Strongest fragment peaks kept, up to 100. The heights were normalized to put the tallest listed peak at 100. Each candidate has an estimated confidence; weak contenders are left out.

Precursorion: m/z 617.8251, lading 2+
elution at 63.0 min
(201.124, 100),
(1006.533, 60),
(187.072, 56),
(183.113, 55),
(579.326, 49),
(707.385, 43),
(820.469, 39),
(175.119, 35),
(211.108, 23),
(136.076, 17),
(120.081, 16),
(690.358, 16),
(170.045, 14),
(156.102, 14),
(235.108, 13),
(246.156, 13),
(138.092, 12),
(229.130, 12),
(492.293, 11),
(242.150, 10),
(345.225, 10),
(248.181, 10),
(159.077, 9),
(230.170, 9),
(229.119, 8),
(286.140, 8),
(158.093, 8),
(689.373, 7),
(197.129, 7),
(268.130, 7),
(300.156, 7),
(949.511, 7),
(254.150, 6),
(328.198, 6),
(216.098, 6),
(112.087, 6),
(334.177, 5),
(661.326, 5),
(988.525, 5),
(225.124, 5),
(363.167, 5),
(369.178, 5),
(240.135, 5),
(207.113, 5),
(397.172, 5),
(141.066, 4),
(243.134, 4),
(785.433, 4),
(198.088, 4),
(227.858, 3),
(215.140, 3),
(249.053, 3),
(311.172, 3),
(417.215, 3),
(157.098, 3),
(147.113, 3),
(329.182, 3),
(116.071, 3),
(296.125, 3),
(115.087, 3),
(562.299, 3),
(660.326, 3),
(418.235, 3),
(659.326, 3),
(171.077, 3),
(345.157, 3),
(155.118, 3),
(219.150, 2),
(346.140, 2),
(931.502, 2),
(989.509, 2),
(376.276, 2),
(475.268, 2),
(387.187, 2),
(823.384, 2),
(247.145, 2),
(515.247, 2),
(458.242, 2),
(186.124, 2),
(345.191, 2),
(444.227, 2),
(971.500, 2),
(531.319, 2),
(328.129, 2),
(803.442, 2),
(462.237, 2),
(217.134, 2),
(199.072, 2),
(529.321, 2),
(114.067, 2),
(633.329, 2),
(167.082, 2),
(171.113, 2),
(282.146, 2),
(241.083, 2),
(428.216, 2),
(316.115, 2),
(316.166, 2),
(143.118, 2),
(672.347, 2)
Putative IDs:
1. EVGELQSFVAR | 99%
Modified residues: none
Formula: C54H87N15O18
Theoretical neutral mass: 1233.6354 Da
Matched intensity: 73%
Bonds covered: 9 of 10
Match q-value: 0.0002
Source protein: Replication protein A 70 kDa DNA-binding subunit (RPA1, Q24492)
Taxon: Drosophila melanogaster
Observed mass: 1233.636 Da
Order not shown by the fragments: E1-V2
Assignments: 175.119 -> y1, 246.156 -> y2, 345.225 -> y3, 492.293 -> y4, 579.326 -> y5, 707.385 -> y6, 820.469 -> y7, 949.511 -> y8, 1006.533 -> y9, 229.119 -> b2, 286.140 -> b3, 158.093 -> y1-NH3, 229.130 -> y2-NH3, 328.198 -> y3-NH3, 562.299 -> y5-NH3, 689.373 -> y6-H2O, 690.358 -> y6-NH3, 345.191 -> y6-H2O^2, 803.442 -> y7-NH3, 931.502 -> y8-H2O, 988.525 -> y9-H2O, 211.108 -> b2-H2O, 268.130 -> b3-H2O, 397.172 -> b4-H2O, 201.124 -> a2, 143.118 -> int(VA-CO), 157.098 -> int(VG), 159.077 -> int(GE-CO), 171.113 -> int(VA), 187.072 -> int(GE), 198.088 -> int(QS-H2O), 207.113 -> int(SF-CO), 215.140 -> int(EL-CO), 216.098 -> int(QS), 219.150 -> int(FV-CO), 225.124 -> int(EL-H2O), 235.108 -> int(SF), 242.150 -> int(LQ), 243.134 -> int(EL), 247.145 -> int(FV), 282.146 -> int(GEL-H2O), 300.156 -> int(GEL), 311.172 -> int(LQS-H2O), 316.166 -> int(SFV-H2O), 329.182 -> int(LQS), 334.177 -> int(SFV), 345.157 -> int(QSF-H2O), 363.167 -> int(QSF), 428.216 -> int(GELQ), 462.237 -> int(QSFV), 112.087 -> imm(R-NH3), 120.081 -> imm(F)

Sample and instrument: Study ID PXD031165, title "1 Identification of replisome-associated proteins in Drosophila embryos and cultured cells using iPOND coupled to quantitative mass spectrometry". Species: Drosophila melanogaster. Recorded for this sample: extract: iPOND streptavidin pull-down of EdU-labelled nascent chromatin; multiplexed conditions: EdU pulse and thymidine chase replicates. Protein cleavage by trypsin. Ion dissociation was performed by HCD.